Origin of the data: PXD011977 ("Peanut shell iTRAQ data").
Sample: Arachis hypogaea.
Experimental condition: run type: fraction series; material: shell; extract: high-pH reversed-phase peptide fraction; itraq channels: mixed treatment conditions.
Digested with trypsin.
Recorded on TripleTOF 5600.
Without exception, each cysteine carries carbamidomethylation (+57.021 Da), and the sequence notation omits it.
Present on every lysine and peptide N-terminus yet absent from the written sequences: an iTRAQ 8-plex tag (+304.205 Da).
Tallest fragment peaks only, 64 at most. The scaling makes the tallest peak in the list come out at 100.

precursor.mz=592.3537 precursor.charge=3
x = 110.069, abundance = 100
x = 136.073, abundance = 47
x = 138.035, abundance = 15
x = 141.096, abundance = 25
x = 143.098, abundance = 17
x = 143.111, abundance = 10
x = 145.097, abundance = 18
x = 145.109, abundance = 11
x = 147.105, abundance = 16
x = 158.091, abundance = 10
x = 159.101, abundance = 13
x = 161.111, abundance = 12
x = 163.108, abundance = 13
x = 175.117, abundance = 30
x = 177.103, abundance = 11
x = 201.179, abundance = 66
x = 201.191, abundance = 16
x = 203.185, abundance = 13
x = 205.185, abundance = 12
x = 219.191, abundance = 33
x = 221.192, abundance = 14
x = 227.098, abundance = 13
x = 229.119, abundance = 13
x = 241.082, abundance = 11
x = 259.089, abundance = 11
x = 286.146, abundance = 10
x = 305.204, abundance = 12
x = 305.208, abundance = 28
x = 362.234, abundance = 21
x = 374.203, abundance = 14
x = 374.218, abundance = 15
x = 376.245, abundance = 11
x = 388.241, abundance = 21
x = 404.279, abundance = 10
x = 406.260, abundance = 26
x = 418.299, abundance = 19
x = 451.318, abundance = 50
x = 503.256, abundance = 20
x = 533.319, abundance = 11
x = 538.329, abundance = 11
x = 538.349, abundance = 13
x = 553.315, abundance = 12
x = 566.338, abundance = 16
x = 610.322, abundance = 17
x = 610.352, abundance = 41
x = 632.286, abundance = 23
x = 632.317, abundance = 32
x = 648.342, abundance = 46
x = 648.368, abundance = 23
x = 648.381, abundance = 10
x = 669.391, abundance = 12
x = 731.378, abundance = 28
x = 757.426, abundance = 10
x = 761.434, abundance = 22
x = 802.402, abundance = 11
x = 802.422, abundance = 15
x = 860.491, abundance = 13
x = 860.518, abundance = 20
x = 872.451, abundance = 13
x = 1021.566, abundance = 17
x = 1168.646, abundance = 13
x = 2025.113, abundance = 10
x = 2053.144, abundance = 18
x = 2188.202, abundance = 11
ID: IDDIVIHVDK (99%)
PTMs: only the fixed ones; Elemental formula: C66[13C]14H135N19[15N]2O23; Bonds covered: 7 of 9; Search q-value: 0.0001; Protein's organism: Arachis hypogaea; Order taken from the database: I6-V8
Labelled peaks: {"immonium H": 110.069, "y1": 451.318, "b3": 648.342, "intact tag": 305.208, "b4": 761.434, "b1": 418.299, "y2": 566.338, "b5": 860.491, "b2": 533.319, "y3-NH3": 648.381}